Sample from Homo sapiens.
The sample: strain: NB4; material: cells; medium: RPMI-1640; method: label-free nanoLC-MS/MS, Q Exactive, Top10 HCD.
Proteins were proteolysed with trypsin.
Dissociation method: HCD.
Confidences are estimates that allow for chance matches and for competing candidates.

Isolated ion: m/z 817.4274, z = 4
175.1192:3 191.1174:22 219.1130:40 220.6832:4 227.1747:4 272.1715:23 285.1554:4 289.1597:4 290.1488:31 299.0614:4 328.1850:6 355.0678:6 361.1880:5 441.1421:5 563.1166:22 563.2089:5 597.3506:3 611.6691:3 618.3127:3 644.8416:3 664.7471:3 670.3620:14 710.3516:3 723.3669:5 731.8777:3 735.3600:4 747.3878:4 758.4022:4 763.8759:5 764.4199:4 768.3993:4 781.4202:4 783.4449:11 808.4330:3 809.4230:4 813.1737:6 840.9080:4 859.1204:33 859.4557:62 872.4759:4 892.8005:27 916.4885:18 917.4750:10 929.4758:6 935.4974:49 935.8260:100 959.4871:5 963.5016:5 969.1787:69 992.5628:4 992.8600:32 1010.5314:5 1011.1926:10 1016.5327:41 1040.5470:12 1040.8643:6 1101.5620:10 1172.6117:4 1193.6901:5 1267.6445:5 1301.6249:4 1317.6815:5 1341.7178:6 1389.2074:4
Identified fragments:
y1: 175.12
y2: 272.17
y23+++: 859.12
y24+++: 892.80
y25+++: 916.49
y26+++: 935.50
y27+++: 969.18
y28+++: 992.86
y29+++: 1016.53
b2: 219.11
b3: 290.15
b4: 361.19
y6-NH3: 758.40
y15-H2O++: 859.46
a2: 191.12
y26+++ isotope: 935.83
Ranking:
* FAAATGATPIAGRFTPGTFTNQIQAAFREPR at M+1, probability 85%
Modifications: none
Molecular formula: C147H225N43O42
Intensity explained: 68%
Bonds covered: 9 of 30
Protein match: Small ribosomal subunit protein uS2 (RPSA, P08865)
Species: Homo sapiens